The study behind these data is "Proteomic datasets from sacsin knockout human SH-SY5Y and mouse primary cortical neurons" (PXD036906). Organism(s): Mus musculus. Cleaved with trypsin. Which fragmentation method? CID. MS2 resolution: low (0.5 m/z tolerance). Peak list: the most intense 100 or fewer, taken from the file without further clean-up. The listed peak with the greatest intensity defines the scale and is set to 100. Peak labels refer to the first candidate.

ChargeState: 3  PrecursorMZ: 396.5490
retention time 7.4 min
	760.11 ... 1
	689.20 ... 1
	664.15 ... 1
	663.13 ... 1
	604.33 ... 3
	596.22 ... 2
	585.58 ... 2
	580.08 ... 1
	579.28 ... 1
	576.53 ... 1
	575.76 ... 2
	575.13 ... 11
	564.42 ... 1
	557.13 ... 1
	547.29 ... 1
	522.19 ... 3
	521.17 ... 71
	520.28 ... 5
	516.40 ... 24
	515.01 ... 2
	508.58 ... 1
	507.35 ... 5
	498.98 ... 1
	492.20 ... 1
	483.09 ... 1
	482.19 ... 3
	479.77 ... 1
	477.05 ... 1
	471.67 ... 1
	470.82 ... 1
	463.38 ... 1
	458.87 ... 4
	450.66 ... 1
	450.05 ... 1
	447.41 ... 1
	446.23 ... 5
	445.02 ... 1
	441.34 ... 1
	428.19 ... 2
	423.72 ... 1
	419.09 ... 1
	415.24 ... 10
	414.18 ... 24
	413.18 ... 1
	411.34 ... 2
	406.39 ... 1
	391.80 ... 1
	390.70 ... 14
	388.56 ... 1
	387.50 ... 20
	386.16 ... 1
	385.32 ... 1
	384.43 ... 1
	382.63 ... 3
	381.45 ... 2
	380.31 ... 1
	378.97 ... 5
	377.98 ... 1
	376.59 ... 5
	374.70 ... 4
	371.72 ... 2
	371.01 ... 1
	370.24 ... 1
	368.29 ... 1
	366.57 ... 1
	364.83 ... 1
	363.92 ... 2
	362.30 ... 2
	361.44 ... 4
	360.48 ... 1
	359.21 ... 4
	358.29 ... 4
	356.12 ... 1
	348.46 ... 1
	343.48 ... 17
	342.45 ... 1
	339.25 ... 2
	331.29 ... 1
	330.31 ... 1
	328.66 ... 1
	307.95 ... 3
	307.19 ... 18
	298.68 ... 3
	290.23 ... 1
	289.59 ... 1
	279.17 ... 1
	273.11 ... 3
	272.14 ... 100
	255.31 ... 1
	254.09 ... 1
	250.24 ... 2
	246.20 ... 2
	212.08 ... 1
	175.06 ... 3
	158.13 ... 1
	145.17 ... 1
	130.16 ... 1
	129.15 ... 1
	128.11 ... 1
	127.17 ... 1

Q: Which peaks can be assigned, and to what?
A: 175.06 is y(1) | 272.14 is y(2) | 307.19 is y(5)^2 | 359.21 is b(1) | 446.23 is b(2) | 575.13 is b(3) | 458.87 is b(6)^2 | 507.35 is b(7)^2 | 390.70 is precursor-H2O^3 | 447.41 is b(2) 13C

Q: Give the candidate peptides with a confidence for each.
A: [+229.1629]-ESENARPR (confidence 99%)